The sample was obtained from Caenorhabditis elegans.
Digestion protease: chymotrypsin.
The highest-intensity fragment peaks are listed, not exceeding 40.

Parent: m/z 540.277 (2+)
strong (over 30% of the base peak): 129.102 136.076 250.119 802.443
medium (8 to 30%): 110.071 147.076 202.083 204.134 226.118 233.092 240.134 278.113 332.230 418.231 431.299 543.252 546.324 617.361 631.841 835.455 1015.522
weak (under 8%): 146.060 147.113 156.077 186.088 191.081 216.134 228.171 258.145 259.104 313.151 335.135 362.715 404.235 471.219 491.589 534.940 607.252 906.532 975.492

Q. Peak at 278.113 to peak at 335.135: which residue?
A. The two peaks differ by 57.022; this matches glycine (G), residue mass 57.021.

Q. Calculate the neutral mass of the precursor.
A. Multiplying (m/z − 1.00728) by 2 gives a neutral mass of 1078.539 Da.

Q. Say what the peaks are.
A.
- 147.113: y1+
- 204.134: y2+
- 332.230: y3+
- 431.299: y4+
- 546.324: y5+
- 617.361: y6+
- 802.443: y8+
- 278.113: b2+
- 335.135: b3+
- 129.102: y1-H2O+
- 250.119: a2+
- 186.088: internal GQ
- 228.171: internal VK
- 136.076: Y immonium

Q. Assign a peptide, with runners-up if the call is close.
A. {"NYGQADVKGK": 0.99}

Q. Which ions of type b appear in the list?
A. b2 and b3.

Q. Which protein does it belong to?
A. FACT complex subunit ssrp1-B (hmg-3, O01683), residues 107 to 116.

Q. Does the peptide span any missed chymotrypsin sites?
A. 1 left uncut: after Y2.

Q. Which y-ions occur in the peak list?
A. y1, y2, y3, y4, y5, y6 and y8.